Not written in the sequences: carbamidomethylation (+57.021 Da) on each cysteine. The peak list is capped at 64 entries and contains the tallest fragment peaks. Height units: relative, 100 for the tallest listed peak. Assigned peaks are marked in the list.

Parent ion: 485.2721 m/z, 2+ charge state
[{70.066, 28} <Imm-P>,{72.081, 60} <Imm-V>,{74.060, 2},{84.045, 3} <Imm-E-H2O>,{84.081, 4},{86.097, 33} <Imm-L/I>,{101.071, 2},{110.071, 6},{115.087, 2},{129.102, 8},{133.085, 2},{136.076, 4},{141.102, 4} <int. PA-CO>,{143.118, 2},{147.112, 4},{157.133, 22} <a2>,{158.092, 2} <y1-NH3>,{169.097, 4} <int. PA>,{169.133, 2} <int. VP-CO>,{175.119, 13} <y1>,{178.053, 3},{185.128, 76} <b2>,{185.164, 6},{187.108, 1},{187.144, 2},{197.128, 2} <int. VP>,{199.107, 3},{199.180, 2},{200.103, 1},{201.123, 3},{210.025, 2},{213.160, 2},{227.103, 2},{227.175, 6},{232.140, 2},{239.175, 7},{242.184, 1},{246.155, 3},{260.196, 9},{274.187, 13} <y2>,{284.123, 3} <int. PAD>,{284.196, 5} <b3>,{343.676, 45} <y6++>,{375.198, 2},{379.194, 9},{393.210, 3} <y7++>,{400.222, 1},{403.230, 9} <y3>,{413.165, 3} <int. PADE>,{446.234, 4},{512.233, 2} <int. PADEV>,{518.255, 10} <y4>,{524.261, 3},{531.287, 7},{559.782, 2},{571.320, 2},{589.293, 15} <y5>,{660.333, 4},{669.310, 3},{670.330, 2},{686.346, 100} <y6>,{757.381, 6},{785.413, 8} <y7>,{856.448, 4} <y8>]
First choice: LAVPADEVR
Reliability: 99%
PTMs: none; Formula: C42H72N12O14; Explained intensity: 77%; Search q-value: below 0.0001; From protein: Cytochrome P450 (RAM_03250, A0A9R0NRB2); Species: Amycolatopsis mediterranei; Precursor neutral mass: 968.530 Da

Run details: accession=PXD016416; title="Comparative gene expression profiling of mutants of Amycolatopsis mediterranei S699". Material from Amycolatopsis mediterranei S699 was analysed. Sample conditions: material: cells. For digestion, trypsin was used. These spectra were measured on Q Exactive.